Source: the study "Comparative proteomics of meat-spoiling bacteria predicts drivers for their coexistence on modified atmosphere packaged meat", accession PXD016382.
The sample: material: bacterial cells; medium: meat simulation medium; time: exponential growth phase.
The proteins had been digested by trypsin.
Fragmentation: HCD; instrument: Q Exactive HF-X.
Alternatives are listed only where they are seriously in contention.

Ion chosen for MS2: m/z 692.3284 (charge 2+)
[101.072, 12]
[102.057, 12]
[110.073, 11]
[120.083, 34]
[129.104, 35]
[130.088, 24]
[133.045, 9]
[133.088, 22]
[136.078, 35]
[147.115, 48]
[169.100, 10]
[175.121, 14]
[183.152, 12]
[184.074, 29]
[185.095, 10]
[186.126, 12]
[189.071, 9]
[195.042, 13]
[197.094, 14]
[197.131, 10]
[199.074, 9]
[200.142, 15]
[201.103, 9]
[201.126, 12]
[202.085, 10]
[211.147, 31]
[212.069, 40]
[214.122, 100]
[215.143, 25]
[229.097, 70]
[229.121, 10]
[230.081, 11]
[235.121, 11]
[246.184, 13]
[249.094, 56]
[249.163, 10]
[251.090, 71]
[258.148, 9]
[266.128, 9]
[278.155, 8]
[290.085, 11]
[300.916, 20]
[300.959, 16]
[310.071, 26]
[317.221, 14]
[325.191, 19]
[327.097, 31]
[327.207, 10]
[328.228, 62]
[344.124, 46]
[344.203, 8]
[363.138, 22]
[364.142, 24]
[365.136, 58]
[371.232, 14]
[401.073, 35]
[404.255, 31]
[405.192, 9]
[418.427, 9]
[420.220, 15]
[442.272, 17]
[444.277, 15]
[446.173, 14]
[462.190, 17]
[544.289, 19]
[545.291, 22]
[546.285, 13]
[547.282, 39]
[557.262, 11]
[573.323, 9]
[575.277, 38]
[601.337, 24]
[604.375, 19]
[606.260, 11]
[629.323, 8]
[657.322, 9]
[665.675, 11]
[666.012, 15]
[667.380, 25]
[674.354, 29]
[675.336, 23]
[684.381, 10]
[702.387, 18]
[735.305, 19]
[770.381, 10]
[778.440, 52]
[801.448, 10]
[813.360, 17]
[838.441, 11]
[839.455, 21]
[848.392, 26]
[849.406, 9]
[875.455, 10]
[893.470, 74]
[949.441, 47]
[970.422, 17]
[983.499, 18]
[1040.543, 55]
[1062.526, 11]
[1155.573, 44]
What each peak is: 893.47 y9 | 229.10 b2 | 1040.54 y10 | 778.44 y8 | 147.12 y1 | 344.12 b3 | 1155.57 y11 | 212.07 b2-NH3 | 129.10 y1-H2O | 120.08 immonium F | 404.26 y4 | 327.10 b3-NH3 | 130.09 y1-NH3 | 604.38 y6 | 371.23 internal-ISAV | 317.22 y3 | 246.18 y2 | 875.46 y9-H2O | 258.15 internal-SAV | 201.10 a2
Call: NNDFDSSSISAVK (fairly confident)
Chemical formula: C57H90N16O24
Theoretical neutral mass: 1382.6314 Da
Precursor error: +7.8 ppm